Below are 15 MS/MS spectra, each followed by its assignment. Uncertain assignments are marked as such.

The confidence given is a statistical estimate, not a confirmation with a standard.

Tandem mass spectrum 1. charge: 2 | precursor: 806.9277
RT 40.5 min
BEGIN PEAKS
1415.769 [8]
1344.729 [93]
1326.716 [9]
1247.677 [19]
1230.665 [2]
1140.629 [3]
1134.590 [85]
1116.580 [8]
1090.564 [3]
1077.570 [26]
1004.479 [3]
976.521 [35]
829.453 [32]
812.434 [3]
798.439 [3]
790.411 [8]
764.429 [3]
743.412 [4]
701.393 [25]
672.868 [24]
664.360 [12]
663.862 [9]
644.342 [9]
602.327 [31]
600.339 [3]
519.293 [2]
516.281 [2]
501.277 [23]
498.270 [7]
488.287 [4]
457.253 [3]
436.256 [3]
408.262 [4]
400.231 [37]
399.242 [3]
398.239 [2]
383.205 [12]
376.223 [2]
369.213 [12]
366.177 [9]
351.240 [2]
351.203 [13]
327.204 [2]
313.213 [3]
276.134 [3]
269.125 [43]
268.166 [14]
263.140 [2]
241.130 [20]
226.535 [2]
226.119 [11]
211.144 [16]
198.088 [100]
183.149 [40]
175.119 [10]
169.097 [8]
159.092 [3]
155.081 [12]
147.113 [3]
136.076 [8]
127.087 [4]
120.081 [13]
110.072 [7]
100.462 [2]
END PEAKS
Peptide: (carb)-GPAPLGTFQVTTPQR [0.85] or none of these [0.15]
Assigned peaks: 120.081 immonium F, 169.097 int(PA), 175.119 y(1), 183.149 int(PL-CO), 198.088 b(2), 211.144 int(PL), 226.119 int(PQ), 241.130 a(3), 268.166 int(PLG), 269.125 b(3), 276.134 int(FQ), 366.177 b(4), 369.213 int(PLGT), 383.205 y(3)-NH3, 400.231 y(3), 436.256 int(PAPLG), 501.277 y(4), 516.281 int(PLGTF), 602.327 y(5), 644.342 int(PLGTFQ), 663.862 y(12)-H2O 2+, 664.360 y(12)-NH3 2+, 672.868 y(12) 2+, 701.393 y(6), 812.434 y(7)-NH3, 829.453 y(7), 976.521 y(8), 1077.570 y(9), 1116.580 y(10)-H2O, 1134.590 y(10), 1247.677 y(11), 1326.716 y(12)-H2O, 1344.729 y(12), 1415.769 y(13)

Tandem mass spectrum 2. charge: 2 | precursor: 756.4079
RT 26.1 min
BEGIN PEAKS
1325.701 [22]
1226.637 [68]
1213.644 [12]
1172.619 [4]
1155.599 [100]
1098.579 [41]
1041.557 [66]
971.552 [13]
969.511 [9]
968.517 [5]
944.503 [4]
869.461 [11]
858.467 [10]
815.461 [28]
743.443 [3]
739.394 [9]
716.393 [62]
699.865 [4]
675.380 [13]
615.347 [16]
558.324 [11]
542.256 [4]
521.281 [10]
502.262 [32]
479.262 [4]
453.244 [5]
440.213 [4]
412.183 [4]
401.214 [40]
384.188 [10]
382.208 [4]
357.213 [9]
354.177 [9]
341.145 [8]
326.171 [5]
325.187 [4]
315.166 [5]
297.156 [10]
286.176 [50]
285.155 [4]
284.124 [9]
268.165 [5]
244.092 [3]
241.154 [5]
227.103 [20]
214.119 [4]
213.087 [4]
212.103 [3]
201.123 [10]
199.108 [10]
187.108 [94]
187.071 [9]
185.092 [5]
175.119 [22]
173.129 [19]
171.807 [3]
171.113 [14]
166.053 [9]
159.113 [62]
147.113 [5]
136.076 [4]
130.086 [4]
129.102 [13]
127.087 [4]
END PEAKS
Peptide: SVVAGGPEVTLTPER [0.99]
Assigned peaks: 159.113 a(2), 171.113 int(VA), 173.129 int(VT-CO), 175.119 y(1), 187.108 b(2), 199.108 int(TP), 201.123 int(VT), 212.103 int(GGP), 227.103 int(PE), 268.165 b(3)-H2O, 284.124 int(GPE), 285.155 int(VAGG), 286.176 b(3), 326.171 int(PEV), 341.145 int(GGPE), 357.213 b(4), 384.188 y(3)-NH3, 401.214 y(3), 453.244 b(6)-H2O, 502.262 y(4), 521.281 y(9) 2+, 615.347 y(5), 716.393 y(6), 815.461 y(7), 944.503 y(8), 1041.557 y(9), 1098.579 y(10), 1155.599 y(11), 1226.637 y(12), 1325.701 y(13)

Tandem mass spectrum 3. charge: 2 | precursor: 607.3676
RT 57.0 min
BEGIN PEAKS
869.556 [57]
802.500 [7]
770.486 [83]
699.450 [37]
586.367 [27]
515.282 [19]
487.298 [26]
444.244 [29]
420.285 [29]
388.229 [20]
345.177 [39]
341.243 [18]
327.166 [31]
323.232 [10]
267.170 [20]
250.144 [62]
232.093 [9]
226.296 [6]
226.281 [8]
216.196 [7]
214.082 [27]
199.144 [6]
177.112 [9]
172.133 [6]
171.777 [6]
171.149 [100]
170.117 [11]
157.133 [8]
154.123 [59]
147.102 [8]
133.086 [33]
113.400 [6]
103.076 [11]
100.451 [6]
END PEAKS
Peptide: (carb)-STLVAIVVGVGR [0.85] or none of these [0.15]
Assigned peaks: 171.149 int(VV-CO), 199.144 int(VV), 214.082 b(2)-H2O, 232.093 b(2), 327.166 b(3)-H2O, 345.177 b(3), 388.229 y(4), 444.244 b(4), 487.298 y(5), 515.282 b(5), 586.367 y(6), 699.450 y(7), 770.486 y(8), 869.556 y(9)

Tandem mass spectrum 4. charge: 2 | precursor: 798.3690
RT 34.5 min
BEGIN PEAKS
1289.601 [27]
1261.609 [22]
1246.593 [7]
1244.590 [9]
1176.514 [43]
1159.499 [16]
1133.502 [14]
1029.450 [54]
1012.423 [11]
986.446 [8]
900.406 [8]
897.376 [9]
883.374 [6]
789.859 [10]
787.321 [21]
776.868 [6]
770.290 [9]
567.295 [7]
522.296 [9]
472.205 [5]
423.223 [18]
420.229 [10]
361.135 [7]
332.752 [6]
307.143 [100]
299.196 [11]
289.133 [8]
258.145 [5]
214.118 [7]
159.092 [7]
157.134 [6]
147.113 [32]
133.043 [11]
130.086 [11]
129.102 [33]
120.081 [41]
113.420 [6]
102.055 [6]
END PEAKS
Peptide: (carb)-DVEREDIEFIC(cam)K [0.75] or none of these [0.25]
Assigned peaks: 102.055 immonium E, 120.081 immonium F, 129.102 y(1)-H2O, 130.086 y(1)-NH3, 133.043 immonium C(cam), 147.113 y(1), 289.133 y(2)-H2O, 307.143 y(2), 420.229 y(3), 567.295 y(4), 770.290 b(6)-NH3, 787.321 b(6), 789.859 precursor-NH3 2+, 883.374 b(7)-NH3, 900.406 b(7), 1012.423 b(8)-NH3, 1029.450 b(8), 1159.499 b(9)-NH3, 1176.514 b(9), 1261.609 a(10), 1289.601 b(10)

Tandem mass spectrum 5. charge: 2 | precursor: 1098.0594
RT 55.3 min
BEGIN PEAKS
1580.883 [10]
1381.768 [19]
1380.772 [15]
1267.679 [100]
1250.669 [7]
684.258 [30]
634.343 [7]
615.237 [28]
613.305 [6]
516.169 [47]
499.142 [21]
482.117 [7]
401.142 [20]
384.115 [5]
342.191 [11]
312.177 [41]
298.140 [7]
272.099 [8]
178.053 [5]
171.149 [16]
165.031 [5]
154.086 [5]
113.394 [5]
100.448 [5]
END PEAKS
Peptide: (carb)-NNEDVSIIPPLFTVSVDHR [0.40] or none of these [0.60]
Assigned peaks: 272.099 b(2), 312.177 y(2), 384.115 b(3)-NH3, 401.142 b(3), 499.142 b(4)-NH3, 516.169 b(4), 613.305 y(5), 615.237 b(5), 634.343 y(11) 2+, 684.258 b(6)-H2O, 1267.679 y(11), 1380.772 y(12), 1381.768 y(12) M+1, 1580.883 y(14)

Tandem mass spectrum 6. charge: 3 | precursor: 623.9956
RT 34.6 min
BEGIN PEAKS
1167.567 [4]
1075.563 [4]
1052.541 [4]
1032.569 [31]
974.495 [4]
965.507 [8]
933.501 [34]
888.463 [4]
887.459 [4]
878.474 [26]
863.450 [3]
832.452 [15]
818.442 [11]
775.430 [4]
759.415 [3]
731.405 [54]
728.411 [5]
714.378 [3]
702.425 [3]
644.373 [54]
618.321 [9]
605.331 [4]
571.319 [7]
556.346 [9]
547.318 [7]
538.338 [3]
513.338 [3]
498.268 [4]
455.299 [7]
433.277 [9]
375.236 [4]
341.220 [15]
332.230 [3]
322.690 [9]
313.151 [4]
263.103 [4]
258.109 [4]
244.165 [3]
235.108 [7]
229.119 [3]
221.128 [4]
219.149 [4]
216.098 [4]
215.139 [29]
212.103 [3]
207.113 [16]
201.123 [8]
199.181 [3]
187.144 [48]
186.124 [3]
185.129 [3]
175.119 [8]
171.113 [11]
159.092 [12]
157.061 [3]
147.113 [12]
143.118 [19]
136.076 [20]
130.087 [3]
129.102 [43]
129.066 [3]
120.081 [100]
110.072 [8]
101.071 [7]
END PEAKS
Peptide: (carb)-GLKLTFDSSFSPNTGKK [0.90]
Assigned peaks: 120.081 immonium F, 129.102 y(1)-H2O, 130.087 y(1)-NH3, 147.113 y(1), 186.124 a(2), 187.144 int(LT-CO), 207.113 int(SF-CO), 212.103 int(PN), 215.139 int(LT), 216.098 int(NT), 219.149 b(4)-H2O 2+, 235.108 int(SF), 263.103 int(FD), 313.151 int(PNT), 322.690 y(6) 2+, 332.230 y(3), 433.277 y(4), 455.299 b(4), 498.268 int(PNTGK), 538.338 b(5)-H2O, 547.318 y(5), 556.346 b(5), 618.321 precursor-NH3 3+, 644.373 y(6), 714.378 y(7)-NH3, 731.405 y(7), 818.442 b(7), 878.474 y(8), 887.459 b(8)-H2O, 888.463 b(8)-H2O M+1, 965.507 y(9), 974.495 b(9)-H2O, 1052.541 y(10), 1167.567 y(11)

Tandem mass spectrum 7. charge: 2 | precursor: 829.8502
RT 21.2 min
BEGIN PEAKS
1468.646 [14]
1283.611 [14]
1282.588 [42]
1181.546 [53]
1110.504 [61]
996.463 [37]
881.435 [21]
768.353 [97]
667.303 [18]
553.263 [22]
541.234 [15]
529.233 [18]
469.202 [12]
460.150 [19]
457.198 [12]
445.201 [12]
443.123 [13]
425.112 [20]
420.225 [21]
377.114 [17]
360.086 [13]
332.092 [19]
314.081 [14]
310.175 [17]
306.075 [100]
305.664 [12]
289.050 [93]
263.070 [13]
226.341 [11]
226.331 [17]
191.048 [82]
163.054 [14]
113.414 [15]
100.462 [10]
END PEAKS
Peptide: (carb)-M(ox)DATANDITNDQYK [0.90]
Assigned peaks: 163.054 a(1), 191.048 b(1), 306.075 b(2), 310.175 y(2), 377.114 b(3), 420.225 y(3)-H2O, 460.150 b(4)-H2O, 553.263 y(4), 667.303 y(5), 768.353 y(6), 881.435 y(7), 996.463 y(8), 1110.504 y(9), 1181.546 y(10), 1282.588 y(11), 1468.646 y(13)

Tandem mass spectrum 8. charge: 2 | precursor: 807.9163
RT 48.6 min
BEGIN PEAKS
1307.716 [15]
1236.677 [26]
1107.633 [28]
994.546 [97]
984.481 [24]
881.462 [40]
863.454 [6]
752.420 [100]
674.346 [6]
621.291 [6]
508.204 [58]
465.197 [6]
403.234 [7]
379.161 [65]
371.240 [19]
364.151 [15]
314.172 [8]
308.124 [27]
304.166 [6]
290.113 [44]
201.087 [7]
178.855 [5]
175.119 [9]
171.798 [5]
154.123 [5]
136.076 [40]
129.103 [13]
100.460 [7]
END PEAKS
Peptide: (carb)-TYAEILEPFHPVR [0.90]
Assigned peaks: 136.076 immonium Y, 175.119 y(1), 201.087 int(AE), 290.113 b(2)-H2O, 308.124 b(2), 314.172 int(AEI), 364.151 int(YAE), 371.240 y(3), 379.161 b(3), 508.204 b(4), 621.291 b(5), 752.420 y(6), 863.454 y(7)-H2O, 881.462 y(7), 994.546 y(8), 1107.633 y(9), 1236.677 y(10), 1307.716 y(11)

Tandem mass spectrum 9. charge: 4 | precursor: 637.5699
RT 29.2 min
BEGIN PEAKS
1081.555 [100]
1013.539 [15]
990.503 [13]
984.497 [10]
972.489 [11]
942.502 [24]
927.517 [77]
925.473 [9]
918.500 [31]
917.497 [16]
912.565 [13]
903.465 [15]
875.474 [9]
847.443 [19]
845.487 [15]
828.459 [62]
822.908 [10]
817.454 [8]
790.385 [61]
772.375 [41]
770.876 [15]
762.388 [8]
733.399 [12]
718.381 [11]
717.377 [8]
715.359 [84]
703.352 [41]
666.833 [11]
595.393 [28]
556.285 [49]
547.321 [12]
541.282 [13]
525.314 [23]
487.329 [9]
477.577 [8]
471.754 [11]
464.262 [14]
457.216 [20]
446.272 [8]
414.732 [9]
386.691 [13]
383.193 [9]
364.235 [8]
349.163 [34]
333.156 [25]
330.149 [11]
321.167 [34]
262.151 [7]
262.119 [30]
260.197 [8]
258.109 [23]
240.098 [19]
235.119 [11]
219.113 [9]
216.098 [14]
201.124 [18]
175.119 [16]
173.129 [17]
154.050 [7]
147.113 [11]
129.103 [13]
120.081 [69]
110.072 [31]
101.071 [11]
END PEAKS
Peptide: (carb)-RQEVFSLSQPGGHPHNWTAISR [0.80] or none of these [0.20]
Assigned peaks: 101.071 immonium Q, 110.072 immonium H, 120.081 immonium F, 173.129 int(SL-CO), 175.119 y(1), 201.124 int(SL), 216.098 int(SQ), 235.119 int(HP), 240.098 int(QE-H2O), 258.109 int(QE), 262.151 y(2), 349.163 int(PHN), 386.691 b(6)-H2O 2+, 446.272 y(4), 457.216 b(3), 541.282 y(9) 2+, 547.321 y(5), 556.285 b(4), 666.833 y(12) 2+, 703.352 b(5), 715.359 y(13) 2+, 733.399 y(6), 762.388 a(6), 770.876 y(14)-NH3 2+, 772.375 b(6)-H2O, 790.385 b(6), 822.908 y(15) 2+, 847.443 y(7), 875.474 a(7), 903.465 b(7), 972.489 b(8)-H2O, 984.497 y(8), 990.503 b(8), 1081.555 y(9)

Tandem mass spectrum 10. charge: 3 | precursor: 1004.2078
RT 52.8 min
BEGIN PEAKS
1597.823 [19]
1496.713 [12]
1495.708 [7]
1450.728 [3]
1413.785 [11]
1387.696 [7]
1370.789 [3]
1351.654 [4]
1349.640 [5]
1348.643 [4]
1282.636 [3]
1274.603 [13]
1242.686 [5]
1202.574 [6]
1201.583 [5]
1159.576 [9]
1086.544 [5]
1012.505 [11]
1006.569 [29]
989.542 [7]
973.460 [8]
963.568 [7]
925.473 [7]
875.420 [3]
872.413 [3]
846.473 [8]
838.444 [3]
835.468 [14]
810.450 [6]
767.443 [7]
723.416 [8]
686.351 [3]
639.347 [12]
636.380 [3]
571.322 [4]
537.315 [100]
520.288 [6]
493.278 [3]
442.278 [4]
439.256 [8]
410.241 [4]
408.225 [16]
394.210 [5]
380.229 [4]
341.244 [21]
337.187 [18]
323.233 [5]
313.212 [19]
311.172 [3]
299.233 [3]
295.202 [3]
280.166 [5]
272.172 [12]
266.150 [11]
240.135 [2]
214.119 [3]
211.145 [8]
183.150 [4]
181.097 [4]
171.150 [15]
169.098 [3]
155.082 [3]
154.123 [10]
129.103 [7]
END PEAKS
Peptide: no peptide assigned

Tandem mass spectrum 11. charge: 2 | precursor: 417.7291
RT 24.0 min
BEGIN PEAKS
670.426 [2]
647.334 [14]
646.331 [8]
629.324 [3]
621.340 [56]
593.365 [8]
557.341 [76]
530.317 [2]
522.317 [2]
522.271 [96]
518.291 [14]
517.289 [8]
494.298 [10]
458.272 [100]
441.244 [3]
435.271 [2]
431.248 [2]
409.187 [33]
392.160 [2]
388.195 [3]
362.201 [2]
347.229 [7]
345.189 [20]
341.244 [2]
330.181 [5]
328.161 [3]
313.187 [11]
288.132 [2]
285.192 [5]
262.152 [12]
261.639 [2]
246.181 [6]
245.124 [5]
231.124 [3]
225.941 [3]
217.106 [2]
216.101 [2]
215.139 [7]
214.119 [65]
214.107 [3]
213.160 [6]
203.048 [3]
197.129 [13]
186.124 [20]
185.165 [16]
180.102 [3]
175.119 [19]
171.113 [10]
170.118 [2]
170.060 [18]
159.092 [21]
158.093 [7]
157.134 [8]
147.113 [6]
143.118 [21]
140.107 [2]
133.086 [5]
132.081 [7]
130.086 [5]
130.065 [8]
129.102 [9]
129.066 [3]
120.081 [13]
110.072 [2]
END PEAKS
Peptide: (carb)-GLVLM(ox)SR [0.85] or none of these [0.15]
Assigned peaks: 158.093 y(1)-NH3, 175.119 y(1), 186.124 a(2), 214.119 b(2), 245.124 y(2)-NH3, 261.639 y(4) 2+, 262.152 y(2), 285.192 a(3), 313.187 b(3), 345.189 y(3)-CH4SO, 392.160 y(3)-NH3, 409.187 y(3), 458.272 y(4)-CH4SO, 522.271 y(4), 557.341 y(5)-CH4SO, 621.340 y(5), 670.426 y(6)-CH4SO

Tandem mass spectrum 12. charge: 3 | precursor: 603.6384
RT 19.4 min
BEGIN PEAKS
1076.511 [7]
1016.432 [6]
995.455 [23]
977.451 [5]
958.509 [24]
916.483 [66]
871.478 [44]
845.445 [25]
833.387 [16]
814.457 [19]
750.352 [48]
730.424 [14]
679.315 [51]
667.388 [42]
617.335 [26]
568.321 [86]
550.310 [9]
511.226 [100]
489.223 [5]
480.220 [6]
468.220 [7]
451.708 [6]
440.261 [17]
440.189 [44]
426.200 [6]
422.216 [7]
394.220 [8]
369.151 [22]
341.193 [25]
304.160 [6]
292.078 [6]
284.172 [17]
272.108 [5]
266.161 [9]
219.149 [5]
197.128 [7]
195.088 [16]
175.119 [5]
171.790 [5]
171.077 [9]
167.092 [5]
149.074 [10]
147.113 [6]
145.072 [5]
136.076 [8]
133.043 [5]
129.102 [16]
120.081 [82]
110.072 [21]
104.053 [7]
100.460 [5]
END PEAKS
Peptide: (carb)-TSHAAPAATSGFVGAVGHK [0.90]
Assigned peaks: 110.072 immonium H, 120.081 immonium F, 129.102 y(1)-H2O, 147.113 y(1), 167.092 int(GH-CO), 195.088 int(GH), 266.161 y(2)-H2O, 284.172 y(2), 341.193 y(3), 369.151 b(3), 426.200 b(9) 2+, 440.189 b(4), 440.261 y(4), 489.223 b(11)-H2O 2+, 511.226 b(5), 568.321 y(6), 667.388 y(7), 679.315 b(7), 750.352 b(8), 814.457 y(8), 833.387 b(9)-H2O, 871.478 y(9), 958.509 y(10), 977.451 b(11)-H2O, 995.455 b(11)

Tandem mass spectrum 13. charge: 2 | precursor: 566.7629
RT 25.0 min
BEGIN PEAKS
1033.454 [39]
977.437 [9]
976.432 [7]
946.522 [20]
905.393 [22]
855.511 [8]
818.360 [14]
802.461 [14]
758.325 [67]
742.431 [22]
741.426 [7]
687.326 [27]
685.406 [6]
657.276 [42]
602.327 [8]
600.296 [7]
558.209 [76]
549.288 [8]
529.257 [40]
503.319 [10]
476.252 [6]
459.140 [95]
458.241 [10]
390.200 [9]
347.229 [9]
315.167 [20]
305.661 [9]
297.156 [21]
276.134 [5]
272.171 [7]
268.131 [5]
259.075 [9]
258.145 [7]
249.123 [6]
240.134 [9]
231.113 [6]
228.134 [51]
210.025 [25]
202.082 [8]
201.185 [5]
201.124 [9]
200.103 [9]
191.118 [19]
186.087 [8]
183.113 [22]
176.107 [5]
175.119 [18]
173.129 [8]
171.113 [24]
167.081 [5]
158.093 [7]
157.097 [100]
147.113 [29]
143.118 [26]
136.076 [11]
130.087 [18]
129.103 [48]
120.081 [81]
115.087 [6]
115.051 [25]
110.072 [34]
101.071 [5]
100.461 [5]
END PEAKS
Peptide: (carb)-ASLMSAPPC(cam)R [0.35] or none of these [0.65]
Assigned peaks: 115.051 b(1), 158.093 y(1)-NH3, 175.119 y(1), 202.082 b(2), 297.156 b(3)-H2O, 315.167 b(3), 529.257 y(4), 600.296 y(5), 687.326 y(6), 818.360 y(7)

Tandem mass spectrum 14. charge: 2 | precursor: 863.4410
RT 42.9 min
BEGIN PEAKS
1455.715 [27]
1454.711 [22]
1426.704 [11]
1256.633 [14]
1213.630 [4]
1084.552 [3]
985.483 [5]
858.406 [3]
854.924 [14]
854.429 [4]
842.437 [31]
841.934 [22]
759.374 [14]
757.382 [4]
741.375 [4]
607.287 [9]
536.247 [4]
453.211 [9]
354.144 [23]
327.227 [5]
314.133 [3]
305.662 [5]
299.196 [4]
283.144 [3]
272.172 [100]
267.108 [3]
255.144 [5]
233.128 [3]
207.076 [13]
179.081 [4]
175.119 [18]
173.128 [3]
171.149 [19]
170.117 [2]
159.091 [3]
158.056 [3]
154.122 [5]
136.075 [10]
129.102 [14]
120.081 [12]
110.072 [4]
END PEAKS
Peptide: (carb)-YFVTAVSRPGFGEPR [0.40] or none of these [0.60]
Assigned peaks: 120.081 immonium F, 136.075 immonium Y, 175.119 y(1), 179.081 a(1), 207.076 b(1), 255.144 y(2)-NH3, 272.172 y(2), 354.144 b(2), 453.211 b(3), 536.247 b(4)-H2O, 607.287 b(5)-H2O, 759.374 y(7), 854.429 precursor-H2O 2+, 854.924 precursor-NH3 2+, 985.483 y(9)-NH3, 1084.552 y(10)-NH3, 1256.633 y(12)-NH3, 1426.704 a(13), 1454.711 b(13), 1455.715 b(13) M+1

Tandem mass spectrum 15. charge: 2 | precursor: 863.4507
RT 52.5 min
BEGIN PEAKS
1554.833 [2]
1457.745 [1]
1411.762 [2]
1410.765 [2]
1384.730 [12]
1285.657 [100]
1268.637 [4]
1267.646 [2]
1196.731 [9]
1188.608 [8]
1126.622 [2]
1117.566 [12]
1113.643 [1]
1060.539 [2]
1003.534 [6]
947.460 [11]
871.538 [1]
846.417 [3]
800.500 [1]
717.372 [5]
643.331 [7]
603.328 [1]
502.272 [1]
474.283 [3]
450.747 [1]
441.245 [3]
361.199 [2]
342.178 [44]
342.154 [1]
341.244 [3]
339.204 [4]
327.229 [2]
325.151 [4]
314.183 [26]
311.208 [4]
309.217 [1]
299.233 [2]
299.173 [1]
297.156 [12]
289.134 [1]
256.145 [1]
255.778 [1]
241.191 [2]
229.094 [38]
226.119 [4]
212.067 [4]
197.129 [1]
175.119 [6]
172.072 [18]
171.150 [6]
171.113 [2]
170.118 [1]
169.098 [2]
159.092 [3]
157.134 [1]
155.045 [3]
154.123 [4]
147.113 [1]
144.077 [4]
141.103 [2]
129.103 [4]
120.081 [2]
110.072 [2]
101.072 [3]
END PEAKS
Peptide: (carb)-QGIVPAGLTENELWR [0.90]
Assigned peaks: 101.072 immonium Q, 141.103 int(PA-CO), 144.077 a(1), 159.092 immonium W, 169.098 int(PA), 171.113 int(GI), 172.072 b(1), 175.119 y(1), 197.129 int(VP), 212.067 b(2)-NH3, 226.119 int(PAG), 229.094 b(2), 314.183 a(3), 325.151 b(3)-NH3, 339.204 int(PAGL), 342.178 b(3), 361.199 y(2), 441.245 b(4), 474.283 y(3), 603.328 y(4), 643.331 y(11) 2+, 717.372 y(5), 846.417 y(6), 947.460 y(7), 1060.539 y(8), 1117.566 y(9), 1188.608 y(10), 1267.646 y(11)-H2O, 1268.637 y(11)-NH3, 1285.657 y(11), 1384.730 y(12), 1554.833 y(14)

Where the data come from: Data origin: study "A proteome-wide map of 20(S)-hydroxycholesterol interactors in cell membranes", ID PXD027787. The sample was prepared from Mus musculus. Conditions of this sample: strain: NIH3T3; material: cell lysate; extract: biotinylated 20(S)-hydroxycholesterol probe pulldown. The sample was digested using trypsin. Fragmented by HCD.